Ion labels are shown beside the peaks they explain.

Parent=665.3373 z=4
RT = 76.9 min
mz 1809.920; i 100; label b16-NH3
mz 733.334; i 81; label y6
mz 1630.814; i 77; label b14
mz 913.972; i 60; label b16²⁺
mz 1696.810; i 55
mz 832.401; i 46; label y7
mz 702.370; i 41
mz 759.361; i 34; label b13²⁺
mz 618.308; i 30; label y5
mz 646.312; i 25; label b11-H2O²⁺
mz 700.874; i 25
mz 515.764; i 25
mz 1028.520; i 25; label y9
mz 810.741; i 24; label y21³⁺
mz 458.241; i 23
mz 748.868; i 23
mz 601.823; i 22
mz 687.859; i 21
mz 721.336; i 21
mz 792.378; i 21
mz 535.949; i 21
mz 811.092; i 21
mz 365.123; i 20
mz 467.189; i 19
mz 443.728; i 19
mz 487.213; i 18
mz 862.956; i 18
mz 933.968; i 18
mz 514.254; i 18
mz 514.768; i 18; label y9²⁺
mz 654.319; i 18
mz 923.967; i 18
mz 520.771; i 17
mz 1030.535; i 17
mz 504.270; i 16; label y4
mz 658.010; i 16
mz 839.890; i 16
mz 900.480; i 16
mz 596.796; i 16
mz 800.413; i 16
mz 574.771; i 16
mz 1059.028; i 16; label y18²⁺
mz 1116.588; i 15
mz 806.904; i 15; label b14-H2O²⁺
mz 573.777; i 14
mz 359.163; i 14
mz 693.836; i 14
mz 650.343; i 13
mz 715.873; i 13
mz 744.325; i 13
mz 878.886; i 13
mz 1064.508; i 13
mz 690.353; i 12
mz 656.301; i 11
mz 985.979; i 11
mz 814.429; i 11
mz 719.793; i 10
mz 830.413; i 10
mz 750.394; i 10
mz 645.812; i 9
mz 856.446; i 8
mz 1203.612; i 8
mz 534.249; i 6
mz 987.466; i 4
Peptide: DLAEIFSKEEFHALPVVDNDELK - highly likely
PTMs: none
Molecular formula: C120H184N28O40
Monoisotopic mass: 2657.3225 Da
Precursor mass error: -0.9 ppm
Matched intensity: 40%
Bonds covered: 8 of 22
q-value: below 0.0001
Protein: CBS domain-containing protein (SAMN05444388_101878, A0A1M5HIM7)
Neutral mass: 2657.320 Da
Stretches of unproven order: D1-L2, A3-I5, F6-A13, P15-V16, D20-K23

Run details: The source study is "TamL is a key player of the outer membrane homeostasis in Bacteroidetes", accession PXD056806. The sample was prepared from Flavobacterium johnsoniae. Conditions of this sample: medium: CYE medium. The digestion used trypsin. Measurements were performed with timsTOF Pro as the instrument.